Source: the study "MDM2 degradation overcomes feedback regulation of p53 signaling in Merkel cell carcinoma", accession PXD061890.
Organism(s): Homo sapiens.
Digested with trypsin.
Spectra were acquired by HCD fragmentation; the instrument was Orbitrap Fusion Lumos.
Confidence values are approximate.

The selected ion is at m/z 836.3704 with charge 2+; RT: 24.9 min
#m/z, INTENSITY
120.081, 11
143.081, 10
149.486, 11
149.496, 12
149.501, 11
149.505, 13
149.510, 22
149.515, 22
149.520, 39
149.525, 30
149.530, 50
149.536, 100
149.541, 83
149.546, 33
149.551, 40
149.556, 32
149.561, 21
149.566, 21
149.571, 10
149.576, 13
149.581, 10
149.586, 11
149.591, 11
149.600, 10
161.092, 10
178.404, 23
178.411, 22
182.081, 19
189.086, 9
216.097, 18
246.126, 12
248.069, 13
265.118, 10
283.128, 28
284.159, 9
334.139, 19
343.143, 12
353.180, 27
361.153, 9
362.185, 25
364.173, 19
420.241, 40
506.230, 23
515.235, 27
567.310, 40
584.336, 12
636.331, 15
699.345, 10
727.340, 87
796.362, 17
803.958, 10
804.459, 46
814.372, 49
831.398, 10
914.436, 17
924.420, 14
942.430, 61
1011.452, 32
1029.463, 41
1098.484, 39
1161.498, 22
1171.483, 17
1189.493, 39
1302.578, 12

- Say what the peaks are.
  immonium F = 120.081; y1 = 182.081; y2-H2O = 265.118; y2 = 283.128; internal-SC[Carbamidomethyl]L-H2O = 343.143; internal-SC[Carbamidomethyl]L = 361.153; b1 = 420.241; b2 = 567.310; a3 = 699.345; b3 = 727.340; b4-H2O = 796.362; b4 = 814.372; a5 = 914.436; b5-H2O = 924.420; b5 = 942.430; b6-H2O = 1011.452; b6 = 1029.463; a7 = 1161.498; b7-H2O = 1171.483; b7 = 1189.493; b8 = 1302.578

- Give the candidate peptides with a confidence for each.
  1) [TMTpro]-DFC[Carbamidomethyl]SQSC[Carbamidomethyl]LSTY (almost certain, 99%)

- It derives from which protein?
  Zinc finger MYM-type protein 4 (ZMYM4, Q5VZL5), residues 415 to 425.

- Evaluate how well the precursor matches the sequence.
  Using the theoretical m/z of 836.3693, one obtains an error of +1.3 ppm.

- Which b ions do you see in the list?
  b1, b2, b3, b4, b5, b6, b7 and b8.

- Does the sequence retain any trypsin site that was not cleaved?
  Zero.